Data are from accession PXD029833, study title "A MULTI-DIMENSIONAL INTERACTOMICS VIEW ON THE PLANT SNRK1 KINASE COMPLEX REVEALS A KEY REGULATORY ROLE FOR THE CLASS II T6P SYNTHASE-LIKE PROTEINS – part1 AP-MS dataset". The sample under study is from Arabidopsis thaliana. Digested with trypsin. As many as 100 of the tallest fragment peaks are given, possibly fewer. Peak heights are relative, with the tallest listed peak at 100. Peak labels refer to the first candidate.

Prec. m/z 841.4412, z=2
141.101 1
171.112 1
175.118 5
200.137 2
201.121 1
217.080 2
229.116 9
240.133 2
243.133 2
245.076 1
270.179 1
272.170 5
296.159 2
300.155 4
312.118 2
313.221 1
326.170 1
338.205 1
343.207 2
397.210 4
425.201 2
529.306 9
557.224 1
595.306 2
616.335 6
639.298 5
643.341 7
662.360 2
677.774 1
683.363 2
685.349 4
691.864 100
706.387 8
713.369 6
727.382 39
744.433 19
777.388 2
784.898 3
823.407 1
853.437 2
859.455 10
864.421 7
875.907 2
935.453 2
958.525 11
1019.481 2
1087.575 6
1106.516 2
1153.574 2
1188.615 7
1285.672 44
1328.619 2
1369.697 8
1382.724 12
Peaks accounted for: y1 (175.118), y5 (529.306), y6 (616.335), y7 (744.433), y8 (859.455), y9 (958.525), y10 (1087.575), y11 (1188.615), y12 (1285.672), y12++ (643.341), y13 (1382.724), y13++ (691.864), y14++ (727.382), y15++ (784.898), b2 (229.116), b3 (300.155), b4 (397.210), b6 (595.306), b8 (823.407), b11 (1153.574), a2 (201.121), int PPT (296.159), int PPTE (425.201), int PPTEVD (639.298)
Top hit: LDAPPTEVDKSPGSIR (high, 99%)
Calculated monoisotopic mass: 1680.8683 Da; Precursor error: -0.2 ppm; Matched intensity: 80%; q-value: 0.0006; Precursor neutral mass: 1680.868 Da; Order not shown by the fragments: P12-I15